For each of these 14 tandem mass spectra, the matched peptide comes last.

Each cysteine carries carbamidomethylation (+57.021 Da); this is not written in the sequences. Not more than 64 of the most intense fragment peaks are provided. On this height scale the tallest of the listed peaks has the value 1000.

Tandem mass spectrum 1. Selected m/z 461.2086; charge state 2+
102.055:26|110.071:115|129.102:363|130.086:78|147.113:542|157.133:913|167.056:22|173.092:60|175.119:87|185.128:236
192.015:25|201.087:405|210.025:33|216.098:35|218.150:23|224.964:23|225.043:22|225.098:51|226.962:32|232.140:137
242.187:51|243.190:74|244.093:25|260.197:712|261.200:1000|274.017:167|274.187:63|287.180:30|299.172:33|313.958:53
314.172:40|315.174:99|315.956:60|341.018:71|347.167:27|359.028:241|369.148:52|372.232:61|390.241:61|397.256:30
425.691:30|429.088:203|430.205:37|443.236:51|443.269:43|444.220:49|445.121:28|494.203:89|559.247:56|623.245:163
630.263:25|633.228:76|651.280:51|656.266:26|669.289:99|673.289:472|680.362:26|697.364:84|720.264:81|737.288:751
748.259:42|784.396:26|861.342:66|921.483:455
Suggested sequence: AINEM(ox)DGR (prob. 0.99)
Modifications: oxidation on M5; Formula: C35H60N12O15S; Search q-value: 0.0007; Measured neutral mass: 920.403 Da
Fragment ions: 175.119 is y1 +R, 232.140 is y2 +G, 347.167 is y3 +D, 494.203 is y4 +M(ox), 623.245 is y5 +E, 737.288 is y6 +N, 369.148 is y6 2+, 425.691 is y7 2+ +I, 185.128 is b2 +AI, 299.172 is b3 +N, 430.205 is y4-CH4SO, 559.247 is y5-CH4SO, 673.289 is y6-CH4SO, 720.264 is y6-NH3, 157.133 is a2, 102.055 is imm(E)

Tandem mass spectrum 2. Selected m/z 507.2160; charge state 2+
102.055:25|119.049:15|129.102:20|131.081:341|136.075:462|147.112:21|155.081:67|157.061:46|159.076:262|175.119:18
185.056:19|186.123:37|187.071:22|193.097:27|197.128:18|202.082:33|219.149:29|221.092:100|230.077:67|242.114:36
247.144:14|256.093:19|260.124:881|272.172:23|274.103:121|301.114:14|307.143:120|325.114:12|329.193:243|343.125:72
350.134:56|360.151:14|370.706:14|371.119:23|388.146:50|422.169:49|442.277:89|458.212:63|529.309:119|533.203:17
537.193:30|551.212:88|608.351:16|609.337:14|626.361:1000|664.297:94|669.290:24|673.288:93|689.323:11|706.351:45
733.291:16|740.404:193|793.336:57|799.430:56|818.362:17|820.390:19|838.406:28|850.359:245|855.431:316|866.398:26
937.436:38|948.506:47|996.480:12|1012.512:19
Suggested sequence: YGEIEDCK (prob. 0.99)
Modifications: only the fixed ones; Formula: C42H64N10O17S; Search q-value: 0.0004; Measured neutral mass: 1012.417 Da
Fragment ions: 147.112 is y1 +K, 307.143 is y2 +C, 422.169 is y3 +D, 551.212 is y4 +E, 664.297 is y5 +I, 793.336 is y6 +E, 850.359 is y7 +G, 221.092 is b2 +YG, 350.134 is b3 +E, 129.102 is y1-H2O, 533.203 is y4-H2O, 193.097 is a2, 102.055 is imm(E), 136.075 is imm(Y)

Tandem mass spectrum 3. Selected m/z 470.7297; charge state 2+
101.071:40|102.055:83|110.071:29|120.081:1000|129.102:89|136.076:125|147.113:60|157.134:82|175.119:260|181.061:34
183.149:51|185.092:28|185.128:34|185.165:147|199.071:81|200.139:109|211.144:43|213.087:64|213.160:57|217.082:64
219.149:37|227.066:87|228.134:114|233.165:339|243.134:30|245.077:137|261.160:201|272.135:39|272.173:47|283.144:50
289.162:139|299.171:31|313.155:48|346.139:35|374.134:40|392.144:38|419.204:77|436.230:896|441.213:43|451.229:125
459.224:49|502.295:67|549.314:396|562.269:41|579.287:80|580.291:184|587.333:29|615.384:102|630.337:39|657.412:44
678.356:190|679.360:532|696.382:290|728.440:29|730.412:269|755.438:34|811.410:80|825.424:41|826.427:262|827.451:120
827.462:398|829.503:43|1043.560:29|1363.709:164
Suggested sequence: EDFIFNR (prob. 0.99)
Modifications: none; Formula: C43H61N11O13; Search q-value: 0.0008; Measured neutral mass: 939.445 Da
Fragment ions: 175.119 is y1 +R, 289.162 is y2 +N, 436.230 is y3 +F, 549.314 is y4 +I, 696.382 is y5 +F, 811.410 is y6 +D, 245.077 is b2 +ED, 392.144 is b3 +F, 272.135 is y2-NH3, 419.204 is y3-NH3, 679.360 is y5-NH3, 227.066 is b2-H2O, 374.134 is b3-H2O, 102.055 is a1, 217.082 is a2, 233.165 is int FI-CO, 261.160 is int FI, 120.081 is imm(F)

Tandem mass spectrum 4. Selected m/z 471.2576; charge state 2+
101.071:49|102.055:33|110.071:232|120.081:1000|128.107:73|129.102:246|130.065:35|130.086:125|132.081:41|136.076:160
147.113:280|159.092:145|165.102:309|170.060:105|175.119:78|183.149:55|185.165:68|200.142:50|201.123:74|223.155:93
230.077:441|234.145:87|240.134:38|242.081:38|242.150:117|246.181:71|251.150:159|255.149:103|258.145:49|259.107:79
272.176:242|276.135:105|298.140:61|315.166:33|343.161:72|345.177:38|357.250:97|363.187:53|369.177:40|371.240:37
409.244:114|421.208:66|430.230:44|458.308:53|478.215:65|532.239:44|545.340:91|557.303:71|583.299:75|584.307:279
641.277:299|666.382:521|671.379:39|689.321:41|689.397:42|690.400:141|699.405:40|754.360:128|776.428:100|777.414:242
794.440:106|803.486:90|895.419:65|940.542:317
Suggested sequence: FQGSIYVK (prob. 0.99)
Modifications: none; Formula: C45H68N10O12; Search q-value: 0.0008; Measured neutral mass: 940.501 Da
Fragment ions: 147.113 is y1 +K, 246.181 is y2 +V, 409.244 is y3 +Y, 666.382 is y6 +GSI, 794.440 is y7 +Q, 276.135 is b2 +FQ, 129.102 is y1-H2O, 130.086 is y1-NH3, 776.428 is y7-H2O, 777.414 is y7-NH3, 259.107 is b2-NH3, 240.134 is int GSI-H2O, 258.145 is int GSI, 421.208 is int GSIY, 101.071 is imm(Q), 120.081 is imm(F), 136.076 is imm(Y)

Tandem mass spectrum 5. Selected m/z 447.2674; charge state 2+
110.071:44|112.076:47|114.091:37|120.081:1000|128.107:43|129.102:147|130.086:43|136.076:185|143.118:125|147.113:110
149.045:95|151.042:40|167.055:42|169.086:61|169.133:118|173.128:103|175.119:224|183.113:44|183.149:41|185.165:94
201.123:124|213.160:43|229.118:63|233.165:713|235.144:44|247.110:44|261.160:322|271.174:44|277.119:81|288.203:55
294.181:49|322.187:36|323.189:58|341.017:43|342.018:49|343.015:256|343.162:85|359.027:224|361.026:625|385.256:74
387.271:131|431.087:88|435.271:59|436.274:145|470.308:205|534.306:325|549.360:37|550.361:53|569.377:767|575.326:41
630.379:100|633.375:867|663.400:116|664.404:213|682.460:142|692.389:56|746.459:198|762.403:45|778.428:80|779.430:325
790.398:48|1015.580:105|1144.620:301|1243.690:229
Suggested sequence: FLVM(ox)VIR (prob. 0.99)
Modifications: oxidation on M4; Formula: C42H72N10O9S; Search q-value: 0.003; Measured neutral mass: 892.520 Da
Fragment ions: 175.119 is y1 +R, 288.203 is y2 +I, 387.271 is y3 +V, 534.306 is y4 +M(ox), 633.375 is y5 +V, 746.459 is y6 +L, 261.160 is b2 +FL, 271.174 is y2-NH3, 470.308 is y4-CH4SO, 569.377 is y5-CH4SO, 682.460 is y6-CH4SO, 233.165 is a2, 120.081 is imm(F)

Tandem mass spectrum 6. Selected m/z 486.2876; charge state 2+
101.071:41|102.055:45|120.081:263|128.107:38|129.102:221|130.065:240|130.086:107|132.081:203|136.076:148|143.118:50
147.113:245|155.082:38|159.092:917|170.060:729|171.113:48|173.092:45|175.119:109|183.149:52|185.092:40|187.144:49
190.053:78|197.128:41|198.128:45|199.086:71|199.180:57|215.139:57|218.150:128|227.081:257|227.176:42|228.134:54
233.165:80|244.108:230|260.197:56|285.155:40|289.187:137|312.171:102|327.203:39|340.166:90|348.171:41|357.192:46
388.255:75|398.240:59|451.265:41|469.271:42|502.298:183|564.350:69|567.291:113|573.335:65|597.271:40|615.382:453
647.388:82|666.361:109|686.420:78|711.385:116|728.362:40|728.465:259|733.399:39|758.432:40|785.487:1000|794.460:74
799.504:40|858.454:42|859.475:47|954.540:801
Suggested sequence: WGLLNVAAK (prob. 0.99)
Modifications: none; Formula: C46H74N12O11; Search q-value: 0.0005; Measured neutral mass: 970.561 Da
Fragment ions: 147.113 is y1 +K, 218.150 is y2 +A, 289.187 is y3 +A, 388.255 is y4 +V, 502.298 is y5 +N, 615.382 is y6 +L, 728.465 is y7 +L, 785.487 is y8 +G, 244.108 is b2 +WG, 357.192 is b3 +L, 129.102 is y1-H2O, 130.086 is y1-NH3, 567.291 is b5-NH3, 666.361 is b6-NH3, 143.118 is int GL-CO, 171.113 is int GL, 199.180 is int LL-CO, 227.176 is int LL, 228.134 is int LN, 285.155 is int NVA, 327.203 is int LNV, 398.240 is int GLLN, 159.092 is imm(W)

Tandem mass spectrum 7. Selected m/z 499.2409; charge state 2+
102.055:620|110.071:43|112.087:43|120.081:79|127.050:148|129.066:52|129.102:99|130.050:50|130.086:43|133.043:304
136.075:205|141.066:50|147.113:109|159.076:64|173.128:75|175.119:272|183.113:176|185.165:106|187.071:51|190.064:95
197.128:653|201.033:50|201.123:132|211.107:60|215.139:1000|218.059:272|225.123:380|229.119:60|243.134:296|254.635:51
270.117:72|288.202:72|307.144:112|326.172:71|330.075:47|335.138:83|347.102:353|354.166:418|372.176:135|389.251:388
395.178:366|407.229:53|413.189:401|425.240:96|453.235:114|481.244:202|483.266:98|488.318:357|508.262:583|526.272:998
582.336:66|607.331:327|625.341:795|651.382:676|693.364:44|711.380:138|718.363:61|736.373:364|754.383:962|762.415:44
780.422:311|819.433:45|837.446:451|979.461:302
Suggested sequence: CGEYVTIR (prob. 0.99)
Modifications: only the fixed ones; Formula: C42H68N12O14S; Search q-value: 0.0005; Measured neutral mass: 996.467 Da
Fragment ions: 175.119 is y1 +R, 288.202 is y2 +I, 389.251 is y3 +T, 488.318 is y4 +V, 651.382 is y5 +Y, 780.422 is y6 +E, 837.446 is y7 +G, 218.059 is b2 +CG, 347.102 is b3 +E, 762.415 is y6-H2O, 819.433 is y7-H2O, 133.043 is a1, 190.064 is a2, 102.055 is imm(E), 112.087 is imm(R-NH3), 136.075 is imm(Y)

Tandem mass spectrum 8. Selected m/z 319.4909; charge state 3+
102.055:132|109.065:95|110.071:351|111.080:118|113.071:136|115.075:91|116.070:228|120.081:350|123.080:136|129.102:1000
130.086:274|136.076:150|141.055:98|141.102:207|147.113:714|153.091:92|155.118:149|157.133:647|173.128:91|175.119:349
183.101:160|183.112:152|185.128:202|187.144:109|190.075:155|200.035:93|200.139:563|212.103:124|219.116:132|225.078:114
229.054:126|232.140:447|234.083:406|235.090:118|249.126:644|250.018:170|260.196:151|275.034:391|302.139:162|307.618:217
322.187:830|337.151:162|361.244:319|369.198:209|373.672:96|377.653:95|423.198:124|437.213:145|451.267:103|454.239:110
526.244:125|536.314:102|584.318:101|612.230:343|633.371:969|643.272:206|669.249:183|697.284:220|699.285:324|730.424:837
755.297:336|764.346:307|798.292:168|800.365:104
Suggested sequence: GVHEPDFR (prob. 0.98)
Modifications: none; Formula: C42H61N13O13; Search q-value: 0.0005; Measured neutral mass: 955.451 Da
Fragment ions: 175.119 is y1 +R, 322.187 is y2 +F, 437.213 is y3 +D, 800.365 is y6 +HEP, 423.198 is b4, 212.103 is b4 2+, 129.102 is a2, 102.055 is imm(E), 110.071 is imm(H), 120.081 is imm(F)

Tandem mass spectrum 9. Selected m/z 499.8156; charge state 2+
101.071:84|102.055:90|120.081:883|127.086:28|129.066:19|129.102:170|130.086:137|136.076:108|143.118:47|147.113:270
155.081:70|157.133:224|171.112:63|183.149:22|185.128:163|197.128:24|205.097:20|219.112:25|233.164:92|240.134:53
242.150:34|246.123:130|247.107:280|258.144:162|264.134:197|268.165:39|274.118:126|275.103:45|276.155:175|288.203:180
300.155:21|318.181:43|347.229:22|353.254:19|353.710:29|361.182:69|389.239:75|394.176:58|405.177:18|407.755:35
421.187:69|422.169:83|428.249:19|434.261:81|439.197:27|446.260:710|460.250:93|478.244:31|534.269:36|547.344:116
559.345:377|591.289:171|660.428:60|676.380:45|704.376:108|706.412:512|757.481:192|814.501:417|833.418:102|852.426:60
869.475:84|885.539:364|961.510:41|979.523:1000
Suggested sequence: IAGPILSSLK (prob. 0.99)
Modifications: none; Formula: C46H83N11O13; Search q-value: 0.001; Measured neutral mass: 997.617 Da
Fragment ions: 147.113 is y1 +K, 347.229 is y3 +SL, 434.261 is y4 +S, 547.344 is y5 +L, 660.428 is y6 +I, 757.481 is y7 +P, 814.501 is y8 +G, 407.755 is y8 2+, 885.539 is y9 +A, 185.128 is b2 +IA, 242.150 is b3 +G, 129.102 is y1-H2O, 130.086 is y1-NH3, 157.133 is a2, 268.165 is int GPI

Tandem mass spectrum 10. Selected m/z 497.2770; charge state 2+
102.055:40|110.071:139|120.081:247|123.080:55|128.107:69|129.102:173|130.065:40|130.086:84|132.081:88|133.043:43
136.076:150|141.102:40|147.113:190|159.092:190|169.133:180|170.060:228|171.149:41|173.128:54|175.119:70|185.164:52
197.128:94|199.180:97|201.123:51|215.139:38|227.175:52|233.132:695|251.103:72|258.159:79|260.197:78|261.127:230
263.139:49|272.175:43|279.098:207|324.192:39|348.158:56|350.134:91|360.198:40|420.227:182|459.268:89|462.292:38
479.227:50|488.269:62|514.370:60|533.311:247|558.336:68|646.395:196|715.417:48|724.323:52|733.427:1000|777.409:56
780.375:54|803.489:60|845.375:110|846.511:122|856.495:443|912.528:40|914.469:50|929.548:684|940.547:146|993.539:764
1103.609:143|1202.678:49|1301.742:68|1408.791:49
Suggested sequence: M(ox)LSLLCLK (prob. 0.99)
Modifications: oxidation on M1; Formula: C43H80N10O12S2; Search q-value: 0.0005; Measured neutral mass: 992.539 Da
Fragment ions: 147.113 is y1 +K, 260.197 is y2 +L, 420.227 is y3 +C, 533.311 is y4 +L, 646.395 is y5 +L, 733.427 is y6 +S, 846.511 is y7 +L, 261.127 is b2 +M(ox)L, 348.158 is b3 +S, 129.102 is y1-H2O, 130.086 is y1-NH3, 715.417 is y6-H2O, 197.128 is b2-CH4SO, 233.132 is a2, 488.269 is prec-H2O 2+, 993.539 is prec, 133.043 is imm(C(cam))

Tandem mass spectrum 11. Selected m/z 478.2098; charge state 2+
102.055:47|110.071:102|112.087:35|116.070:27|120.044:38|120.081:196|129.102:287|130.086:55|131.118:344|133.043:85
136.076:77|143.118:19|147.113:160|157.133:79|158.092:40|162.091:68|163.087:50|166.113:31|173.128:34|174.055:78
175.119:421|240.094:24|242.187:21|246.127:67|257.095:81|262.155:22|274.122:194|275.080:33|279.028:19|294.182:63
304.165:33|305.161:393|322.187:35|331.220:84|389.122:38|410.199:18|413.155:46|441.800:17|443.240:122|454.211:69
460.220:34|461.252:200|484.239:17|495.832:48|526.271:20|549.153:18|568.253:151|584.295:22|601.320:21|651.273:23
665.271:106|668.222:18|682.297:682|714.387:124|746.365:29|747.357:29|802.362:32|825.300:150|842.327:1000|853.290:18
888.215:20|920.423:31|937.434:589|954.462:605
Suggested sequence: LCNNCFK (prob. 0.99)
Modifications: only the fixed ones; Formula: C39H62N12O12S2; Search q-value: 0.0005; Measured neutral mass: 954.405 Da
Fragment ions: 147.113 is y1 +K, 294.182 is y2 +F, 454.211 is y3 +C, 568.253 is y4 +N, 682.297 is y5 +N, 842.327 is y6 +C, 274.122 is b2 +LC, 129.102 is y1-H2O, 130.086 is y1-NH3, 665.271 is y5-NH3, 825.300 is y6-NH3, 413.155 is y6-NH3 2+, 246.127 is a2, 389.122 is int CNN, 549.153 is int CNNC, 120.081 is imm(F), 133.043 is imm(C(cam))

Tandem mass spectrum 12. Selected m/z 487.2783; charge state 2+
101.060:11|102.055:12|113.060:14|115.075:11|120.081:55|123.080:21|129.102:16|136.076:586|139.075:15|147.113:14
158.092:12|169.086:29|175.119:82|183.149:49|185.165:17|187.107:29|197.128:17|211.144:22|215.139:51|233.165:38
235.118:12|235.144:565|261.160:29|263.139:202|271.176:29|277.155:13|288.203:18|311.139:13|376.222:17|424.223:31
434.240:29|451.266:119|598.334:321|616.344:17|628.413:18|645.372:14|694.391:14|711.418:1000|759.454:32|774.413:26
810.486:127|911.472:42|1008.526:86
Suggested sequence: YVLFYIR (prob. 0.99)
Modifications: none; Formula: C50H72N10O10; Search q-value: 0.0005; Measured neutral mass: 972.542 Da
Fragment ions: 175.119 is y1 +R, 288.203 is y2 +I, 451.266 is y3 +Y, 598.334 is y4 +F, 711.418 is y5 +L, 810.486 is y6 +V, 263.139 is b2 +YV, 376.222 is b3 +L, 158.092 is y1-NH3, 271.176 is y2-NH3, 434.240 is y3-NH3, 694.391 is y5-NH3, 235.144 is a2, 233.165 is int LF-CO, 261.160 is int LF, 277.155 is int YI, 311.139 is int FY, 424.223 is int LFY, 120.081 is imm(F), 136.076 is imm(Y)

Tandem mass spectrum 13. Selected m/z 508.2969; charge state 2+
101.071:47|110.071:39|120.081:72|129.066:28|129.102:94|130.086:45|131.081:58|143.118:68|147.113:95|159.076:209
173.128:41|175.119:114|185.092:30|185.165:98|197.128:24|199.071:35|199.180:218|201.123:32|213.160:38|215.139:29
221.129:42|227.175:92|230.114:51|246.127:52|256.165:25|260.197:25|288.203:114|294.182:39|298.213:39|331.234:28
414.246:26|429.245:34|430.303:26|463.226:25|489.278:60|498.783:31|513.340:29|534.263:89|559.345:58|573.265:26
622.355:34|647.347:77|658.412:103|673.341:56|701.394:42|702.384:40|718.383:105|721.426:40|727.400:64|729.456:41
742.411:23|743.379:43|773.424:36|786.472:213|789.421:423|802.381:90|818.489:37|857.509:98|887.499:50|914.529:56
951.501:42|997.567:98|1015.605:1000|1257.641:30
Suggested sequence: LIAALANSSR (prob. 0.95)
Modifications: none; Formula: C43H78N14O14; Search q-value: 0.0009; Measured neutral mass: 1014.579 Da
Fragment ions: 175.119 is y1 +R, 463.226 is y4 +NSS, 534.263 is y5 +A, 647.347 is y6 +L, 718.383 is y7 +A, 789.421 is y8 +A, 227.175 is b2 +LI, 298.213 is b3 +A, 199.180 is a2, 256.165 is int IAA
Likely also present: TGAGAVEVALK (2+, m/z 508.29): 147.113 is y1, 159.076 is b2, 230.114 is b3, 260.197 is y2, 331.234 is y3, 430.303 is y4, 559.345 is y5, 658.412 is y6, 786.472 is y8, 857.509 is y9, 914.529 is y10

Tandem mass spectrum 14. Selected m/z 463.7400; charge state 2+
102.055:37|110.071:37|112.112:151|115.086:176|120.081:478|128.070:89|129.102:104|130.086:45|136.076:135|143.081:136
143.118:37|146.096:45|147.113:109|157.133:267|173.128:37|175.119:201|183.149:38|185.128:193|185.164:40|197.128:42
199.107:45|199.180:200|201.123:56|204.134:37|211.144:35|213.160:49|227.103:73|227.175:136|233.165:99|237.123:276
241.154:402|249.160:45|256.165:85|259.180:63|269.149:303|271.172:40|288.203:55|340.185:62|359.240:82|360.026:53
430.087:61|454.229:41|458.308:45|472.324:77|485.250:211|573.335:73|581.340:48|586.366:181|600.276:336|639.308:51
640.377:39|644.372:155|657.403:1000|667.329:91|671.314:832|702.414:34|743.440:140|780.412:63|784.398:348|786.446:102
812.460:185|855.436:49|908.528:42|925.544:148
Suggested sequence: AAIADYFR (prob. 0.99)
Modifications: none; Formula: C43H63N11O12; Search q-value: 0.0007; Measured neutral mass: 925.465 Da
Fragment ions: 175.119 is y1 +R, 485.250 is y3 +YF, 600.276 is y4 +D, 671.314 is y5 +A, 784.398 is y6 +I, 855.436 is y7 +A, 143.081 is b2 +AA, 256.165 is b3 +I, 115.086 is a2, 120.081 is imm(F), 136.076 is imm(Y)

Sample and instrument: Organism of origin: Nicotiana benthamiana. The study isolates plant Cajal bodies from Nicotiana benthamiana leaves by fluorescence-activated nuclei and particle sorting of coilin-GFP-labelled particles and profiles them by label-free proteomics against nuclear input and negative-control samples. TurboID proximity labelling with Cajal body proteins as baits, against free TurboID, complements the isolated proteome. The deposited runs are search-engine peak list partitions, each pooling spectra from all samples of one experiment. Digest: trypsin. Where isotope peaks gave a fragment's charge, it was converted to its singly charged m/z.